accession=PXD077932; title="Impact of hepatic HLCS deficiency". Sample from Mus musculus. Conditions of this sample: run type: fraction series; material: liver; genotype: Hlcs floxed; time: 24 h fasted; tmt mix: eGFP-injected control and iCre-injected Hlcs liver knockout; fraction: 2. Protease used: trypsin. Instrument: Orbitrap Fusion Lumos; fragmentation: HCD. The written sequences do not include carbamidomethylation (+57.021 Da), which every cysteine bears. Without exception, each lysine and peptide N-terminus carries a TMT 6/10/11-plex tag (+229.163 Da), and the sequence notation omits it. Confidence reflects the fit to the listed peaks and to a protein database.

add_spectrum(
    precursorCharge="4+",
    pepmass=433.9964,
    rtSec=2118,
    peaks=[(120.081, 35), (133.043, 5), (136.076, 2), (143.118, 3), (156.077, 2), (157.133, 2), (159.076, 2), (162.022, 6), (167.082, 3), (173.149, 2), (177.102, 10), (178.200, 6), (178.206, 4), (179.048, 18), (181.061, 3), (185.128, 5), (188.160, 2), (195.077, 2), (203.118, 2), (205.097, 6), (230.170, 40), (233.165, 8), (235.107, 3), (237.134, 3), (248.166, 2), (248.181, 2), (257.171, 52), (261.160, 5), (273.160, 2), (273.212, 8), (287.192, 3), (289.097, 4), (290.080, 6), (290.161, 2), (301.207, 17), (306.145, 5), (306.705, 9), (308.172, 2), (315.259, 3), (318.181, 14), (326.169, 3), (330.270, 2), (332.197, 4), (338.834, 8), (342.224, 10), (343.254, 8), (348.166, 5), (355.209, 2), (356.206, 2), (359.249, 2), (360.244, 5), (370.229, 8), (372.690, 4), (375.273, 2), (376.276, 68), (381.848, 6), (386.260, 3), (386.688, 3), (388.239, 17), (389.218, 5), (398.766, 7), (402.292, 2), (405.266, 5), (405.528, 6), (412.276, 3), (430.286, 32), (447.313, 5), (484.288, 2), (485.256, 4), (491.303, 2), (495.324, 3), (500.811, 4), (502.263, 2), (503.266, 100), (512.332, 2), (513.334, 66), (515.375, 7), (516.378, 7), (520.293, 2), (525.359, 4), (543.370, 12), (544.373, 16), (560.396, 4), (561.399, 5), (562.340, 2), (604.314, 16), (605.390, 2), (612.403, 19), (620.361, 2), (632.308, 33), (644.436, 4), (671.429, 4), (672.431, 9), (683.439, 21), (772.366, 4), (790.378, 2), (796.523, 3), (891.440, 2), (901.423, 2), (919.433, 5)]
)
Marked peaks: [(376.276, "y1 +K"), (513.334, "y2 +H"), (257.171, "y2^2"), (612.403, "y3 +V"), (306.705, "y3^2"), (683.439, "y4 +A"), (342.224, "y4^2"), (796.523, "y5 +I"), (398.766, "y5^2"), (500.811, "y7^2 +GF"), (301.207, "b1 +A"), (388.239, "b2 +S"), (503.266, "b3 +D"), (632.308, "b4 +E"), (790.378, "b6 +TG"), (359.249, "y1-17"), (495.324, "y2-18"), (370.229, "b2-18"), (485.256, "b3-18"), (772.366, "b6-18"), (919.433, "b7-18"), (273.212, "a1"), (360.244, "a2"), (604.314, "a4"), (157.133, "internal IA-28"), (159.076, "internal TG"), (177.102, "internal GF-28"), (185.128, "internal IA"), (205.097, "internal GF"), (233.165, "internal FI-28"), (237.134, "internal VH"), (261.160, "internal FI"), (306.145, "internal TGF"), (308.172, "internal AVH"), (318.181, "internal GFI"), (332.197, "internal FIA"), (389.218, "internal GFIA"), (120.081, "F immonium"), (230.170, "whole tag")]
First choice: ASDETGFIAVHK (almost certain, 99%)
Matched intensity: 69%
From protein: Bifunctional epoxide hydrolase 2 (Ephx2, P34914)
Stretches of unproven order: none